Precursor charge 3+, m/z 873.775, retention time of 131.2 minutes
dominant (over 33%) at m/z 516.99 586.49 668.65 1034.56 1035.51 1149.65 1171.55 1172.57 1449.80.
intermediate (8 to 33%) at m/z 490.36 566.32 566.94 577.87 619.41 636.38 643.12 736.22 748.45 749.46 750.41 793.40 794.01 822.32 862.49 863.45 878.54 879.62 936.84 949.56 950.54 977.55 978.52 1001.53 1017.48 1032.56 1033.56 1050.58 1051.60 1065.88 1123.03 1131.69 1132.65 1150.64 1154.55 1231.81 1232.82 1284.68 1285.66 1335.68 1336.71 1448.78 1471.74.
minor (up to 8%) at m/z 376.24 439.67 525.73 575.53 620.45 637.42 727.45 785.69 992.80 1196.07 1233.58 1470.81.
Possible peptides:
1) (tmt)-ENYLEATVWIHGDNEENK(tmt) - 0.99
Elemental formula: C110[13C]8H177N27[15N]2O38
From protein: Exosome complex exonuclease RRP44 (DIS3, Q9Y2L1)
Position in protein: 256-273
Neutral mass: 2618.303 Da
Annotated peaks:
376.24  y1
490.36  y2
619.41  y3
748.45  y4
862.49  y5
977.55  y6
1034.56  y7
1171.55  y8
586.49  y8^2+
1284.68  y9
643.12  y9^2+
1470.81  y10
736.22  y10^2+
785.69  y11^2+
636.38  b3
749.46  b4
878.54  b5
439.67  b5^2+
949.56  b6
1050.58  b7
525.73  b7^2+
1149.65  b8
1335.68  b9
668.65  b9^2+
1448.78  b10
793.40  b11^2+
822.32  b12^2+
879.62  b13^2+
936.84  b14^2+
1017.48  y7-17
1154.55  y8-17
1032.56  b7-18
620.45  y3 isotope
637.42  b3 isotope
750.41  b4 isotope
863.45  y5 isotope
978.52  y6 isotope
1035.51  y7 isotope
1051.60  b7 isotope
1150.64  b8 isotope
1172.57  y8 isotope
1285.66  y9 isotope

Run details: The biological material was derived from Homo sapiens. The sample: run type: fraction series; strain: Jurkat; material: cells; health: T-cell acute lymphoblastic leukemia cell line; time: 4 hours; tmt channels: vehicle (DMSO) x3, ALV1 1 µM, ALV2 1 µM; fraction: 7. Protease: trypsin. Data were collected with CID fragmentation on Orbitrap Fusion Lumos. MS2 resolution: low (0.5 m/z tolerance).